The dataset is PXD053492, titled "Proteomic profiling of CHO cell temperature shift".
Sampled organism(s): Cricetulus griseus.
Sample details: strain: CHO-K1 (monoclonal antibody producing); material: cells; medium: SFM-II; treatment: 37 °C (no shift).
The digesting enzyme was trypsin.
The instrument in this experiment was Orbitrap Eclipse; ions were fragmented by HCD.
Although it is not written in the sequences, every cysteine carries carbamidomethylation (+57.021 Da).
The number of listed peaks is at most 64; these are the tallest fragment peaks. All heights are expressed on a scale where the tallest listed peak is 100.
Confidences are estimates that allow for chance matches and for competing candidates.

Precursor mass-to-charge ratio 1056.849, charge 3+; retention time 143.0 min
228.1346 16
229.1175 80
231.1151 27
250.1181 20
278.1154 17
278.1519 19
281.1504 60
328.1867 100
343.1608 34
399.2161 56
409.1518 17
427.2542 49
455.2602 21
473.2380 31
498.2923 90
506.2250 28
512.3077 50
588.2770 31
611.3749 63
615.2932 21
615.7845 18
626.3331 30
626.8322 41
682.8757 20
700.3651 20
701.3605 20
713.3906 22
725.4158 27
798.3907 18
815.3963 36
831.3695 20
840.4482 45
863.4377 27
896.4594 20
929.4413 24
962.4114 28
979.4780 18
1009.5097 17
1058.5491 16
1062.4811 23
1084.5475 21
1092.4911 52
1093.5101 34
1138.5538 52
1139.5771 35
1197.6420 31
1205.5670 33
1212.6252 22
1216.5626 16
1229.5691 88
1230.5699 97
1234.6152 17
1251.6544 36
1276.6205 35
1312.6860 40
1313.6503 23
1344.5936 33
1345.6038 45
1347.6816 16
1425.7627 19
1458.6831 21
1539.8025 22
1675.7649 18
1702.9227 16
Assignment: VINQPDQTLEILMSELDPAVMDQFYMK
Match probability: 90%
Alternatives: none
Modified residues: none
Chemical formula: C140H222N32O45S3
Monoisotopic mass: 3167.5229 Da
Order not shown by the fragments: V1-Q4, P5-T8, L9-I11, L12-L16, P18-V20, D22-Q23, F24-Y25, M26-K27
Marked peaks:
- 278.1519: y2
- 455.2602: b4
- 588.2770: y4
- 615.2932: y10²⁺
- 831.3695: y6
- 896.4594: b8
- 962.4114: y7
- 1229.5691: y10
- 1230.5699: y10 M+1
- 1234.6152: b11-NH3
- 1251.6544: b11
- 1344.5936: y11
- 1345.6038: y11 M+1